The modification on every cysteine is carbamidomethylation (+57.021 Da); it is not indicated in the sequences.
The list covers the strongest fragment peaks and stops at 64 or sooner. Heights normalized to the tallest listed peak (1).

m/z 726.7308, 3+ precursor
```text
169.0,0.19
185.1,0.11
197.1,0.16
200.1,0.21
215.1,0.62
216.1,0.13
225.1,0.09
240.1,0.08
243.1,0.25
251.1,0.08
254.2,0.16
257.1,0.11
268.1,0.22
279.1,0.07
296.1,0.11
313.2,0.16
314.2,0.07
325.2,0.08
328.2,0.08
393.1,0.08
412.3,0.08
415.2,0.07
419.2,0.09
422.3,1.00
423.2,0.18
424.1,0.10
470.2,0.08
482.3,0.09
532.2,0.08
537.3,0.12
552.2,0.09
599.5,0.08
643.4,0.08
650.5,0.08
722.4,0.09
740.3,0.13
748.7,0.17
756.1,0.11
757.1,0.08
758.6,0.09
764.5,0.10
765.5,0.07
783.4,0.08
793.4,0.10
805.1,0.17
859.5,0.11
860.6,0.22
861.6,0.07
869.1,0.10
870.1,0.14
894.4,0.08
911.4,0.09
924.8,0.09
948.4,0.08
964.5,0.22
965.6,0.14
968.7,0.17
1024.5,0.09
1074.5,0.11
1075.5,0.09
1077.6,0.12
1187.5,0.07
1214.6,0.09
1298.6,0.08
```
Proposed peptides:
- ELAQQIGSHHISLNIDPAVK(+8): 0.99
Molecular formula: C89[13C]6H156N26[15N]2O30; Calculated monoisotopic mass: 2177.1684 Da; Intensity explained: 54%; From protein: Glutamine-dependent NAD(+) synthetase (NADSYN1, Q6IA69); Precursor neutral mass: 2177.171 Da; Stretches of unproven order: E1-L2, A3-Q4, S8-H10, S12-L13, V19-K20
Fragment annotation:
```text
169.0,0.19 ?
185.1,0.11 ?
197.1,0.16 ?
200.1,0.21 ?
215.1,0.62 a2
216.1,0.13 ?
225.1,0.09 b2-18
240.1,0.08 ?
243.1,0.25 b2
251.1,0.08 ?
254.2,0.16 y2
257.1,0.11 ?
268.1,0.22 ?
279.1,0.07 ?
296.1,0.11 b3-18
313.2,0.16 ?
314.2,0.07 ?
325.2,0.08 y3
328.2,0.08 ?
393.1,0.08 ?
412.3,0.08 ?
415.2,0.07 ?
419.2,0.09 ?
422.3,1.00 y4
423.2,0.18 y4 iso1
424.1,0.10 ?
470.2,0.08 ?
482.3,0.09 ?
532.2,0.08 ?
537.3,0.12 y5
552.2,0.09 b5-18
599.5,0.08 ?
643.4,0.08 ?
650.5,0.08 y6
722.4,0.09 b7-18
740.3,0.13 b7
748.7,0.17 y14^2
756.1,0.11 b14-18^2
757.1,0.08 ?
758.6,0.09 ?
764.5,0.10 y7
765.5,0.07 ?
783.4,0.08 ?
793.4,0.10 ?
805.1,0.17 y15^2
859.5,0.11 y8-18
860.6,0.22 ?
861.6,0.07 ?
869.1,0.10 y16^2
870.1,0.14 b16-18^2
894.4,0.08 ?
911.4,0.09 ?
924.8,0.09 ?
948.4,0.08 ?
964.5,0.22 y9
965.6,0.14 y9 iso1
968.7,0.17 y18^2
1024.5,0.09 ?
1074.5,0.11 ?
1075.5,0.09 ?
1077.6,0.12 y10
1187.5,0.07 ?
1214.6,0.09 b11
1298.6,0.08 ?
```

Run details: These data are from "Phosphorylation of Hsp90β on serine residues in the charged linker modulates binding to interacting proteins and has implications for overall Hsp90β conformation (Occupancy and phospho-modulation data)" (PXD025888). Taxonomy: Homo sapiens. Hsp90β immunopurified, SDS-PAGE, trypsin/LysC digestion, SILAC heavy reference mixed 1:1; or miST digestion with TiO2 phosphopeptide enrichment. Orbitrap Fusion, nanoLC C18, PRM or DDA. The mass spectrometer was Orbitrap Fusion. Fragment masses are of low resolution, good to about 0.5 m/z.